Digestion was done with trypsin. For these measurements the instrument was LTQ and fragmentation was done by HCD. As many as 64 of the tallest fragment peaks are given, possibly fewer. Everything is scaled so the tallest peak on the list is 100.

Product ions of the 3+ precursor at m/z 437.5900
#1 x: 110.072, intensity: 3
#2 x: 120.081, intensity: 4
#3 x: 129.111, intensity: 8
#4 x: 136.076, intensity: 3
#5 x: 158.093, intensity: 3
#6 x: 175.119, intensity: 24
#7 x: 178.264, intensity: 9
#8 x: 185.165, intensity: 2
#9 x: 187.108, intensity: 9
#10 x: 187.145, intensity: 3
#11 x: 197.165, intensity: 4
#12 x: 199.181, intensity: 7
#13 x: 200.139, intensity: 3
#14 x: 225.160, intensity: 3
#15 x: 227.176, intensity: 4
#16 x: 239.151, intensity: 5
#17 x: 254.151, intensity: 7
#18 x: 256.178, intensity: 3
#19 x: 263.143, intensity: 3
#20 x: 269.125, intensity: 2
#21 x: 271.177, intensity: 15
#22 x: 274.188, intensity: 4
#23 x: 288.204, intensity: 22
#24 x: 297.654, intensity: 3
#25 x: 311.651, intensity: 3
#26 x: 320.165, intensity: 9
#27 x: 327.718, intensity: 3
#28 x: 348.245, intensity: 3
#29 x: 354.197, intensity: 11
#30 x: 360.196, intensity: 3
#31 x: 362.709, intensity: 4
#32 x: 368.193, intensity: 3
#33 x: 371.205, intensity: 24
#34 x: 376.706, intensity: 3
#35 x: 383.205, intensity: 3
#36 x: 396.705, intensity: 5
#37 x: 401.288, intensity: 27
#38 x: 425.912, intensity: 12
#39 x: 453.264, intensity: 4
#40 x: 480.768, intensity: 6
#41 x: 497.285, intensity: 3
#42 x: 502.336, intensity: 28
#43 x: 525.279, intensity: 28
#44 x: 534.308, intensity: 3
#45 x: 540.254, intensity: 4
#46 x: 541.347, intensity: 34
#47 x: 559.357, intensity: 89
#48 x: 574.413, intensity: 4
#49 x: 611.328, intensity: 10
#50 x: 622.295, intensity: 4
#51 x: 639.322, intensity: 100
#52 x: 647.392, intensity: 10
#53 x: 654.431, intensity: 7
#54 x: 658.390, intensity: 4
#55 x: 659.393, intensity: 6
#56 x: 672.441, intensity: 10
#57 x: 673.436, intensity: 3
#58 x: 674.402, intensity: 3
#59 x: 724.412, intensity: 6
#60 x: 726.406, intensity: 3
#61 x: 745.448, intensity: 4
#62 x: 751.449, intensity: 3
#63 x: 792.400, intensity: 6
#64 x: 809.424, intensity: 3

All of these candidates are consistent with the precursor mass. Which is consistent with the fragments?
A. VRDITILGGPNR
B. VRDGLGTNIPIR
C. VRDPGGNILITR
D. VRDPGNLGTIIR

Choice D (VRDPGNLGTIIR).

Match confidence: 0.99
Annotation:
* 175.12 = y1 +R
* 288.20 = y2 +I
* 401.29 = y3 +I
* 502.34 = y4 +T
* 559.36 = y5 +G
* 672.44 = y6 +L
* 256.18 = b2 +VR
* 371.21 = b3 +D
* 525.28 = b5 +PG
* 263.14 = b5++
* 639.32 = b6 +N
* 320.17 = b6++
* 376.71 = b7++ +L
* 809.42 = b8 +G
* 158.09 = y1-NH3
* 271.18 = y2-NH3
* 541.35 = y5-H2O
* 654.43 = y6-H2O
* 327.72 = y6-H2O++
* 239.15 = b2-NH3
* 622.30 = b6-NH3
* 311.65 = b6-NH3++
* 368.19 = b7-NH3++
* 792.40 = b8-NH3
* 396.71 = b8-NH3++
* 497.29 = a5
* 611.33 = a6
* 199.18 = internal II-CO
* 227.18 = internal II
* 269.13 = internal PGN